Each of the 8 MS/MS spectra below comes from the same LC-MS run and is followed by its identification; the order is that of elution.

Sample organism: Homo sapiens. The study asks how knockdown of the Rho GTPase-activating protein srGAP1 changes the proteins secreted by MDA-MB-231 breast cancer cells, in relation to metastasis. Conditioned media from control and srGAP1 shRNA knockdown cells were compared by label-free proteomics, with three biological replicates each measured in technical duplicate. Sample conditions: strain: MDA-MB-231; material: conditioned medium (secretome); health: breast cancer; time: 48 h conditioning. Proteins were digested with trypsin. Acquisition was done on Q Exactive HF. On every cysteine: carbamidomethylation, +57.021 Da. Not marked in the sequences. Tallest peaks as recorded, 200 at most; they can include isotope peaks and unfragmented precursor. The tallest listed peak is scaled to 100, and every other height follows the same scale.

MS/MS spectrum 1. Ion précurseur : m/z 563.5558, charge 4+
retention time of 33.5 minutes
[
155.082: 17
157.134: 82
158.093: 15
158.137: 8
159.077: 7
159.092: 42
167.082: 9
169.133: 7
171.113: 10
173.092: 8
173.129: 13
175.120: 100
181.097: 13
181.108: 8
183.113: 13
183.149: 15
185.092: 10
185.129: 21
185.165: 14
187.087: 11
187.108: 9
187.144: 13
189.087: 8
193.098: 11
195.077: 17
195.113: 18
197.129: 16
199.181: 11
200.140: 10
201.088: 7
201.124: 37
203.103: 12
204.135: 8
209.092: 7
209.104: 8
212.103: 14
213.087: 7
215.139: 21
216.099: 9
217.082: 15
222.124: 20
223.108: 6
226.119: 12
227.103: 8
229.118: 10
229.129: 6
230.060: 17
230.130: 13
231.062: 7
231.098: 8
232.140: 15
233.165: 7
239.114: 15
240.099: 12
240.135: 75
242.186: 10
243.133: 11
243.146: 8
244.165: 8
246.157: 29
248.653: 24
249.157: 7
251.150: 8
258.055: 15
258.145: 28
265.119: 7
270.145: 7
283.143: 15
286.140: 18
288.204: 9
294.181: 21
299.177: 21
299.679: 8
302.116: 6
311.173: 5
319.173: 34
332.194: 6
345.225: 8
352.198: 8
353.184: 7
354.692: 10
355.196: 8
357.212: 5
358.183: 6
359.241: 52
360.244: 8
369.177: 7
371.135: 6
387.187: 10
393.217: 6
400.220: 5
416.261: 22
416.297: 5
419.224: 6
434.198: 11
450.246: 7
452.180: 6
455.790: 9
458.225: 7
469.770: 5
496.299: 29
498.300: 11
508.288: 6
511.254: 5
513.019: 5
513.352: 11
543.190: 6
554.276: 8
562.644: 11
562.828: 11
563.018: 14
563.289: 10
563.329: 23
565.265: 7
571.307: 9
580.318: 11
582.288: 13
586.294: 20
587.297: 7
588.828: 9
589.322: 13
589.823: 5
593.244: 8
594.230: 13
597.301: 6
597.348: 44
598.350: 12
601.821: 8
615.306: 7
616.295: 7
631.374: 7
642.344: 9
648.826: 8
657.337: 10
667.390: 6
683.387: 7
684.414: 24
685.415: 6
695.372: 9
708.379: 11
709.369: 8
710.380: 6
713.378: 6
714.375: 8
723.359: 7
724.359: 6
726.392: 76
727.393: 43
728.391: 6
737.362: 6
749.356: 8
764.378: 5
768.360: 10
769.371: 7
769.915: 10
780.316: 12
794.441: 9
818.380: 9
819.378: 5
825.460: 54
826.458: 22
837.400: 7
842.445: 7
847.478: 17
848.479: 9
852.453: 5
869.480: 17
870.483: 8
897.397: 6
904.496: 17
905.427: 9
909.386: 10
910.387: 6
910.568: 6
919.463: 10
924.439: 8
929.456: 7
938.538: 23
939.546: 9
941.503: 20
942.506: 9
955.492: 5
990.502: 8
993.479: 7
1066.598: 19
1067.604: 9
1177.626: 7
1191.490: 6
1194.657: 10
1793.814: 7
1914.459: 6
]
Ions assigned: 157.134 (a2); 158.093 (y1-NH3); 158.137 (a2 M+1); 159.077 (int AS); 173.092 (int EA-CO); 175.120 (y1); 185.129 (b2); 189.087 (int SE-CO); 201.088 (int EA); 201.124 (int VE-CO); 203.103 (int ET-CO); 213.087 (int ET-H2O); 215.139 (int LE-CO); 217.082 (int SE); 229.118 (int VE); 229.129 (y2-NH3); 231.098 (int ET); 239.114 (int TH); 240.135 (int EK-H2O); 243.133 (int LE); 246.157 (y2); 248.653 (y4++); 249.157 (y4++ M+1); 251.150 (int HL); 258.145 (int EK); 299.177 (y5++); 299.679 (y5++ M+1); 352.198 (int THL); 353.184 (b10+++); 354.692 (y6-H2O++); 355.196 (y6-H2O++ M+1); 359.241 (y3); 360.244 (y3 M+1); 369.177 (int EKE-H2O); 387.187 (int EKE); 400.220 (int KEAA); 458.225 (int EKEA); 469.770 (y8++); 496.299 (y4); 498.300 (int KQQL); 554.276 (b5-NH3); 571.307 (b5); 580.318 (y5-NH3); 588.828 (y10-H2O++); 589.322 (y10-NH3++); 589.823 (y10-NH3++ M+1); 597.348 (y5); 598.350 (y5 M+1); 642.344 (b6); 648.826 (b12-NH3++); 657.337 (b12++); 695.372 (b7-H2O); 708.379 (y6-H2O); 709.369 (y6-NH3); 713.378 (b7); 726.392 (y6); 727.393 (y6 M+1); 728.391 (y6 M+2); 769.915 (y13++); 825.460 (y7); 826.458 (y7 M+1); 929.456 (b9); 938.538 (y8); 939.546 (y8 M+1); 1066.598 (y9); 1067.604 (y9 M+1); 1177.626 (y10-NH3); 1194.657 (y10)
Best candidate: ALEKEAASEKQQLVETHLAR (confidence 0.99)
Modifications: none; Molecular formula: C96H163N29O33; Taxon: Homo sapiens

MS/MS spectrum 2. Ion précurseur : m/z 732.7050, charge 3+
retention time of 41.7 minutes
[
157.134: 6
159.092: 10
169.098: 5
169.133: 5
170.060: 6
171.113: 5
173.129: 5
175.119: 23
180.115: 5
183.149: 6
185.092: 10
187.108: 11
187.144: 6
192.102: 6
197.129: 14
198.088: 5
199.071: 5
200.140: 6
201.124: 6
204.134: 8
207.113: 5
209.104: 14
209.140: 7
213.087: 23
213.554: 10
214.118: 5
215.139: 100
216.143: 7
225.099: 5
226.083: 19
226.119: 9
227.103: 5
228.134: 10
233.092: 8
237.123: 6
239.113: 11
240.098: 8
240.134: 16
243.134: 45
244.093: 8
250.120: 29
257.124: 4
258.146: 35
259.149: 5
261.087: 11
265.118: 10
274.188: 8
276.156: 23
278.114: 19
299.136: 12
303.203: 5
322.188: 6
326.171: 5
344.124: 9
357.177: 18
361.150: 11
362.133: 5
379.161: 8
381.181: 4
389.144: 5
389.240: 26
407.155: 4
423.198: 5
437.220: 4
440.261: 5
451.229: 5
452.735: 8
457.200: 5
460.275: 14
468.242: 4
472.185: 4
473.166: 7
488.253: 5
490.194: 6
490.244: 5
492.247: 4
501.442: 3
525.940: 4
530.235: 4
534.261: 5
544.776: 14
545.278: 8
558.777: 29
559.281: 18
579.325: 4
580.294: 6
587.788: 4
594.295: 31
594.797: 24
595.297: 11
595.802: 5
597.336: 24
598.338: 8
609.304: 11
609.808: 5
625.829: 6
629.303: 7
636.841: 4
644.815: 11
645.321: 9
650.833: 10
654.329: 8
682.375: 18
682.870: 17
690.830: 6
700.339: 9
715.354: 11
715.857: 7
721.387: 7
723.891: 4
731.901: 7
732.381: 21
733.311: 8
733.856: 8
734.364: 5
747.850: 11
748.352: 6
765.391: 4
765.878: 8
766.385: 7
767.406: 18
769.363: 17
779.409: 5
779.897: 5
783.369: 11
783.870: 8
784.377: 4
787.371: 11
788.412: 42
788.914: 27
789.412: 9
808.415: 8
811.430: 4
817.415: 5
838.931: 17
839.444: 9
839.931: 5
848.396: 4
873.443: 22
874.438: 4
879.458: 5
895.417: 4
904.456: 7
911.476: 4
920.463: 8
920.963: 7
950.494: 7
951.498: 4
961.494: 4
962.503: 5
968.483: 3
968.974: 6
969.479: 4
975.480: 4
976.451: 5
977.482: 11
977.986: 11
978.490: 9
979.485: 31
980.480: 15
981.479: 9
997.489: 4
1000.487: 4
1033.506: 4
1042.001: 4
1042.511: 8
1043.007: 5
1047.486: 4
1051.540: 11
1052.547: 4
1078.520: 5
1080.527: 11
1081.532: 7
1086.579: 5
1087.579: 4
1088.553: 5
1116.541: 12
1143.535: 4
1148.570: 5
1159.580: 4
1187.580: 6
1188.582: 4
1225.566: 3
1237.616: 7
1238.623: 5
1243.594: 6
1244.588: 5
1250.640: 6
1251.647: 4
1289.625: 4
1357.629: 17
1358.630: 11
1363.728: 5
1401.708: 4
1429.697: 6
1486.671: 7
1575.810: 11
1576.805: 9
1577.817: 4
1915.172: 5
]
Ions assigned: 215.139 (a2); 216.143 (a2 M+1); 243.134 (b2); 258.146 (y2-H2O); 259.149 (y2-H2O M+1); 276.156 (y2); 322.188 (int HAI); 326.171 (int PDL); 357.177 (b3); 361.150 (int NYT-H2O); 379.161 (int NYT); 389.144 (int ENY-H2O); 389.240 (y3); 407.155 (int ENY); 423.198 (int VDHA); 451.229 (int HAIE); 460.275 (y4); 490.244 (y9-H2O++); 579.325 (y5-H2O); 597.336 (y5); 598.338 (y5 M+1); 625.829 (y11++); 682.375 (y12++); 682.870 (y12++ M+1); 700.339 (b6-H2O); 779.409 (y14-H2O++); 779.897 (y14-NH3++); 788.412 (y14++); 788.914 (y14++ M+1); 789.412 (y14++ M+2); 811.430 (y7); 838.931 (y15++); 895.417 (b16-H2O++); 911.476 (y16-H2O++); 920.463 (y16++); 920.963 (y16++ M+1); 968.483 (y17-H2O++); 968.974 (y17-NH3++); 969.479 (y17-NH3++ M+1); 977.482 (y17++); 977.986 (y17++ M+1); 978.490 (y17++ M+2); 979.485 (y9-H2O); 980.480 (y9-H2O M+1); 981.479 (y9-H2O M+2); 997.489 (y9); 1033.506 (y18-NH3++); 1042.001 (y18++); 1042.511 (y18++ M+1); 1043.007 (y18++ M+2); 1250.640 (y11); 1251.647 (y11 M+1); 1363.728 (y12); 1575.810 (y14); 1576.805 (y14 M+1); 1577.817 (y14 M+2)
Best candidate: IENYTPDLPRADVDHAIEK (confidence 0.99)
Modifications: none; Molecular formula: C96H150N26O33; Taxon: Homo sapiens

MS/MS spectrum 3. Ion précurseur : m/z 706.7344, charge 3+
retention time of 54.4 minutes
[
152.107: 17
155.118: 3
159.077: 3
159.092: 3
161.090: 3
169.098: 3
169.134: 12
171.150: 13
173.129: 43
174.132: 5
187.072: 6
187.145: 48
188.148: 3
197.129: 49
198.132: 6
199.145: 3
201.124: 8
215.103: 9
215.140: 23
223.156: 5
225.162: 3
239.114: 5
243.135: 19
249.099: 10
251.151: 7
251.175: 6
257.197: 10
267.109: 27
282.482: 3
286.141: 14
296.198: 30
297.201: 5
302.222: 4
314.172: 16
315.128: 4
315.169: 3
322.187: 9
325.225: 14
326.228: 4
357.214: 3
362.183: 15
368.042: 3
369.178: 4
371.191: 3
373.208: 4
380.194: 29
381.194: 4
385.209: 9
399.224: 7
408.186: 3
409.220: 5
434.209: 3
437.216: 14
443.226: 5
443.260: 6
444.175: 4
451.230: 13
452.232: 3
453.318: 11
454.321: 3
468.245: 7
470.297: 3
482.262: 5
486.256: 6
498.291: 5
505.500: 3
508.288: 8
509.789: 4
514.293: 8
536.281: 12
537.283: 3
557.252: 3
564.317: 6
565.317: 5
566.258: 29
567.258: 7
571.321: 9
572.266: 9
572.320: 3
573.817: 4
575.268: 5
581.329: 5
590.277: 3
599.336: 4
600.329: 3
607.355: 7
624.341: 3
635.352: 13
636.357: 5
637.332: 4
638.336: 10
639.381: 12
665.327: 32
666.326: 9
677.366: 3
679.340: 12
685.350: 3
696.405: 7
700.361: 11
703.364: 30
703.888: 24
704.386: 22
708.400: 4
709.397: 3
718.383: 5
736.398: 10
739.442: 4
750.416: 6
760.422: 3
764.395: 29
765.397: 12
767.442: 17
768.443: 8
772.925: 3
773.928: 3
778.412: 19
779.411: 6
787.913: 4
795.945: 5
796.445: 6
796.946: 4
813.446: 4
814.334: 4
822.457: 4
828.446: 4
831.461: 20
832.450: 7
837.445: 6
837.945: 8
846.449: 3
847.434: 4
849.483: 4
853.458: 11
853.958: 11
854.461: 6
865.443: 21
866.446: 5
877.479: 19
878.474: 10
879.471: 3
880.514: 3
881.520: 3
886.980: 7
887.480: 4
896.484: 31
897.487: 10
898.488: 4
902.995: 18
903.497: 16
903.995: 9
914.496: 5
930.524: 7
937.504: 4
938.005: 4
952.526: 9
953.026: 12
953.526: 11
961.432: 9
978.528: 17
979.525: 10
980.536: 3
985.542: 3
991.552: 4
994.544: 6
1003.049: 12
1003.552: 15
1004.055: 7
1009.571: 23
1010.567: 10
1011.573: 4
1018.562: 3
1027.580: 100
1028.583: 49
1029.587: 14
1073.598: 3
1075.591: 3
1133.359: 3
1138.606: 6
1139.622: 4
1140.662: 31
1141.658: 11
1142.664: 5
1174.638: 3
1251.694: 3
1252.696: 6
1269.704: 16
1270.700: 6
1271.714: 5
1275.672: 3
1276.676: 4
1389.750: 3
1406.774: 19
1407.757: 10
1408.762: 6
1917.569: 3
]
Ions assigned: 159.077 (int DA-CO); 171.150 (int VV-CO); 173.129 (int TV-CO); 174.132 (int TV-CO M+1); 187.072 (int DA); 187.145 (a2); 188.148 (a2 M+1); 197.129 (b2-H2O); 198.132 (b2-H2O M+1); 199.145 (int VV); 201.124 (int TV); 215.103 (int VD); 215.140 (b2); 223.156 (int LH-CO); 239.114 (int HE-CO); 243.135 (y2-H2O); 249.099 (int HE-H2O); 251.151 (int LH); 257.197 (int KK); 267.109 (int HE); 286.141 (int VDA); 296.198 (b3-H2O); 297.201 (b3-H2O M+1); 314.172 (y3-H2O); 315.128 (int GEGA); 322.187 (int ALH); 325.225 (int PVK); 326.228 (int PVK M+1); 362.183 (int LHE-H2O); 371.191 (y4-H2O); 380.194 (int LHE); 381.194 (int LHE M+1); 385.209 (int VVDA); 399.224 (int VDAL); 437.216 (int DALH); 443.260 (int KKGE); 451.230 (int ALHE); 452.232 (int ALHE M+1); 453.318 (int PVKK); 454.321 (int PVKK M+1); 514.293 (y10++); 557.252 (y6-H2O); 575.268 (y6); 581.329 (b6-H2O); 599.336 (b6); 635.352 (y12++); 639.381 (int PVKKGE); 685.350 (y7-H2O); 703.364 (y7); 703.888 (y13++); 704.386 (y13++ M+1); 760.422 (y14++); 795.945 (y15++); 796.445 (y15++ M+1); 796.946 (y15++ M+2); 813.446 (y8-H2O); 831.461 (y8); 849.483 (b8); 853.458 (y16++); 853.958 (y16++ M+1); 854.461 (y16++ M+2); 902.995 (y17++); 903.497 (y17++ M+1); 903.995 (y17++ M+2); 930.524 (y9); 952.526 (y18++); 953.026 (y18++ M+1); 953.526 (y18++ M+2); 978.528 (b9); 979.525 (b9 M+1); 980.536 (b9 M+2); 985.542 (b19-NH3++); 994.544 (y19-NH3++); 1003.049 (y19++); 1003.552 (y19++ M+1); 1004.055 (y19++ M+2); 1009.571 (y10-H2O); 1010.567 (y10-H2O M+1); 1011.573 (y10-H2O M+2); 1027.580 (y10); 1028.583 (y10 M+1); 1029.587 (y10 M+2); 1073.598 (b10-H2O); 1140.662 (y11); 1141.658 (y11 M+1); 1142.664 (y11 M+2); 1251.694 (y12-H2O); 1269.704 (y12); 1270.700 (y12 M+1); 1271.714 (y12 M+2); 1389.750 (y13-NH3); 1406.774 (y13)
Best candidate: ITVVDALHEIPVKKGEGAEL (confidence 0.99)
Modifications: none; Molecular formula: C95H160N24O30; Taxon: Homo sapiens

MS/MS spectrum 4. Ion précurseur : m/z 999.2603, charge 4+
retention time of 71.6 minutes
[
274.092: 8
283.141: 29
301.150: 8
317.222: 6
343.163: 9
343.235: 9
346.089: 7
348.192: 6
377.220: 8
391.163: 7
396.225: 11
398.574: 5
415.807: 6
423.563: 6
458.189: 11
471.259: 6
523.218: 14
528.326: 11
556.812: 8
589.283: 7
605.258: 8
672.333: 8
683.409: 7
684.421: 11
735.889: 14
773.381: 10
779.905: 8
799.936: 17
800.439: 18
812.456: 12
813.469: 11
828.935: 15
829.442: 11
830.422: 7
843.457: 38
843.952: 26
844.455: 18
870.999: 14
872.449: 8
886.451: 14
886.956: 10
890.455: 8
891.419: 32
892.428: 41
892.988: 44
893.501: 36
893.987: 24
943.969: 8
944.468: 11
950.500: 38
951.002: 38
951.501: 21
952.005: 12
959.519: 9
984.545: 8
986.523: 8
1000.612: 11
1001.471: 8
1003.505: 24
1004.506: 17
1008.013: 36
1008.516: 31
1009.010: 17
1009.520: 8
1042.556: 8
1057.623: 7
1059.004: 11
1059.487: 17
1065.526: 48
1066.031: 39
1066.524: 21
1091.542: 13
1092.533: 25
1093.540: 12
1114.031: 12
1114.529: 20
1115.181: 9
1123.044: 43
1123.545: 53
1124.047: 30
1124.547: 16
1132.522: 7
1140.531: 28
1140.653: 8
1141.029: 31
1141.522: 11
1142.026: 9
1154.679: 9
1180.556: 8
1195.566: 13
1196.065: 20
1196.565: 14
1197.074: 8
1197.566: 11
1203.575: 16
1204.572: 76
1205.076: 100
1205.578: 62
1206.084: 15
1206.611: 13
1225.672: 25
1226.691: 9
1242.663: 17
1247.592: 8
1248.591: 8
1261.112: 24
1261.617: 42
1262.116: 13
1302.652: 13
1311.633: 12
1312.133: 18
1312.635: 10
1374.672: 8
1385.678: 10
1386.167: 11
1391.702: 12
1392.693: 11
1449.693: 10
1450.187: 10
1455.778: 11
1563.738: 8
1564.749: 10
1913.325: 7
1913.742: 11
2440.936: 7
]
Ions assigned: 283.141 (b3-H2O); 301.150 (b3); 346.089 (int DDD); 396.225 (b4-H2O); 471.259 (b5); 528.326 (y4); 556.812 (y9++); 683.409 (b7); 684.421 (y5); 799.936 (y13++); 800.439 (y13++ M+1); 813.469 (y6); 843.457 (y14++); 843.952 (y14++ M+1); 844.455 (y14++ M+2); 892.988 (y15++); 950.500 (y16++); 951.002 (y16++ M+1); 951.501 (y16++ M+2); 952.005 (y16++ M+3); 1008.013 (y17++); 1008.516 (y17++ M+1); 1009.010 (y17++ M+2); 1009.520 (y17++ M+3); 1065.526 (y18++); 1066.031 (y18++ M+1); 1066.524 (y18++ M+2); 1114.031 (y19-H2O++); 1114.529 (y19-NH3++); 1123.044 (y19++); 1123.545 (y19++ M+1); 1124.047 (y19++ M+2); 1124.547 (y19++ M+3); 1195.566 (y20-H2O++); 1196.065 (y20-H2O++ M+1); 1196.565 (y20-H2O++ M+2); 1197.074 (y20-H2O++ M+3); 1204.572 (y20++); 1205.076 (y20++ M+1); 1205.578 (y20++ M+2); 1206.084 (y20++ M+3); 1225.672 (b12); 1261.112 (y21++); 1261.617 (y21++ M+1); 1262.116 (y21++ M+2); 1311.633 (y22++); 1312.133 (y22++ M+1); 1312.635 (y22++ M+2); 1449.693 (y24++); 1450.187 (y24++ M+1); 1455.778 (b14-H2O); 1563.738 (y26++)
Best candidate: NVSIGIVGKDLEFTIYDDDDVSPFLEGLEERPQRK (confidence 0.99)
Modifications: none; Molecular formula: C177H277N45O60; Taxon: Homo sapiens
Likely also present: DVQDFWISLPGTLCSEK, 2+, precursor 997.98. Ions: 343.163 (b3); 458.189 (b4); 523.218 (y4); 605.258 (b5); 891.419 (y8); 1004.506 (y9); 1091.542 (y10)

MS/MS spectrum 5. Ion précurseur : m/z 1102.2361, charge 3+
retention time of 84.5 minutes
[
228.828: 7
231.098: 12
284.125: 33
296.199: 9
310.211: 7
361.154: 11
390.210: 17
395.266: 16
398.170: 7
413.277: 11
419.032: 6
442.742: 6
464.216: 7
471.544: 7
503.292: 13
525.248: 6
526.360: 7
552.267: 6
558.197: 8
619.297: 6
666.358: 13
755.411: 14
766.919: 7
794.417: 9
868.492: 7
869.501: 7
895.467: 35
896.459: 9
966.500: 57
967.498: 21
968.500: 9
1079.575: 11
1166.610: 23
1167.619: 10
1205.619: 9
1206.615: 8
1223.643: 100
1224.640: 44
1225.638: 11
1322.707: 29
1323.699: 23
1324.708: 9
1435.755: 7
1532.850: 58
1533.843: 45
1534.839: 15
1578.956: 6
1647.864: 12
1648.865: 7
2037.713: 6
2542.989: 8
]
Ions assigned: 284.125 (int PAD); 310.211 (int PLV); 361.154 (int SIC); 390.210 (y3); 395.266 (b4-H2O); 398.170 (int NPAD); 413.277 (b4); 464.216 (int ATQY); 503.292 (y4); 526.360 (b5); 666.358 (y5); 755.411 (b7-H2O); 766.919 (y14++); 794.417 (y6); 868.492 (b8-H2O); 869.501 (b8-H2O M+1); 895.467 (y7); 966.500 (y8); 967.498 (y8 M+1); 968.500 (y8 M+2); 1079.575 (y9); 1166.610 (y10); 1167.619 (y10 M+1); 1205.619 (y11-H2O); 1206.615 (y11-H2O M+1); 1223.643 (y11); 1224.640 (y11 M+1); 1225.638 (y11 M+2); 1322.707 (y12); 1532.850 (y14); 1533.843 (y14 M+1); 1534.839 (y14 M+2); 1647.864 (y15); 1648.865 (y15 M+1)
Best candidate: VLLSICSLLTDCNPADPLVGSIATQYLTNR (confidence 0.90)
Modifications: only the fixed ones; Molecular formula: C143H238N38O47S2; Taxon: Homo sapiens

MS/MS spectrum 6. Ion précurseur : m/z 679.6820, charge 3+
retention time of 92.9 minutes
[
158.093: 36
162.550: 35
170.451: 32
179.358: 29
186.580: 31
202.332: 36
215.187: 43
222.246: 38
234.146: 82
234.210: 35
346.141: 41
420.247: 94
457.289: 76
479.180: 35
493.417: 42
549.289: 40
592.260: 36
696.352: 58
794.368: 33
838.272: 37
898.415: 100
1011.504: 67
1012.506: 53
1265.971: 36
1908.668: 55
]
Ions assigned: 234.146 (y2); 420.247 (y4); 479.180 (int SDFE); 549.289 (y5); 696.352 (y6); 794.368 (y7-NH3); 898.415 (y8); 1011.504 (y9); 1012.506 (y9 M+1)
Best candidate: MSTYLVAFIISDFESVSK (confidence 0.90)
Modifications: none; Molecular formula: C94H145N19O29S; Taxon: Homo sapiens

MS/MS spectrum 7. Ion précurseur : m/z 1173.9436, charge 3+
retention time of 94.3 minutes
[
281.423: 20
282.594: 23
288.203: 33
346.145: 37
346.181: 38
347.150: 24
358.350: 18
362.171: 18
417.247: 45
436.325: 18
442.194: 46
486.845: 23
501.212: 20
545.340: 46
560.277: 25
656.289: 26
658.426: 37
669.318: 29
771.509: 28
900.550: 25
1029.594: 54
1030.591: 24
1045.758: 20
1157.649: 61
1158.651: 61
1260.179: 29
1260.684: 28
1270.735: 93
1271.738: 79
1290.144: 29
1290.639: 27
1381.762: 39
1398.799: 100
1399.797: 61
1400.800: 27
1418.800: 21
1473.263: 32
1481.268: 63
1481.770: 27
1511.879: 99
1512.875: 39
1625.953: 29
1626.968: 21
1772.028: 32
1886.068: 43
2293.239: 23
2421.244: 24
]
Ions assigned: 288.203 (y2); 346.145 (int MVD); 346.181 (b3); 417.247 (y3); 442.194 (int PSQE); 545.340 (y4); 560.277 (b5); 658.426 (y5); 669.318 (int PSQEVQ); 771.509 (y6); 900.550 (y7); 1029.594 (y8); 1030.591 (y8 M+1); 1157.649 (y9); 1158.651 (y9 M+1); 1260.179 (y20++); 1260.684 (y20++ M+1); 1270.735 (y10); 1271.738 (y10 M+1); 1381.762 (y11-NH3); 1398.799 (y11); 1399.797 (y11 M+1); 1400.800 (y11 M+2); 1511.879 (y12); 1512.875 (y12 M+1); 1772.028 (y14); 1886.068 (y15)
Best candidate: TLMVDPSQEVQENYNFLLQLQEELLKELR (confidence 0.99)
Modifications: none; Molecular formula: C156H251N39O51S; Taxon: Homo sapiens

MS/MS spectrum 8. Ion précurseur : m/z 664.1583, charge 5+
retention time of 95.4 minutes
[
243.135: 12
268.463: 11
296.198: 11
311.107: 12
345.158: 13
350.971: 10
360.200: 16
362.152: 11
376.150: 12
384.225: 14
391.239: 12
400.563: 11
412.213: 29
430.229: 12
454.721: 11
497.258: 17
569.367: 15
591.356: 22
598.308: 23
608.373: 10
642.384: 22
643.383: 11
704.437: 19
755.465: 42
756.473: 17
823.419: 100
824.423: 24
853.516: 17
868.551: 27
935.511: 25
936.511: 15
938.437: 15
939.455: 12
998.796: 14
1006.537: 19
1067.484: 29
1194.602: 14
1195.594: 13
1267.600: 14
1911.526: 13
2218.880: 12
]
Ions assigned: 243.135 (int LE); 360.200 (y3); 412.213 (y7++); 430.229 (b4); 497.258 (y4); 598.308 (y5); 642.384 (b6); 643.383 (b6 M+1); 755.465 (b7); 756.473 (b7 M+1); 823.419 (y7); 824.423 (y7 M+1); 868.551 (b8); 938.437 (y8); 1067.484 (y9); 1267.600 (y11)
Best candidate: SVKDLVILLYETALLSSGFSLEDPQTHANR (confidence 0.90)
Modifications: none; Molecular formula: C148H238N38O48; Taxon: Homo sapiens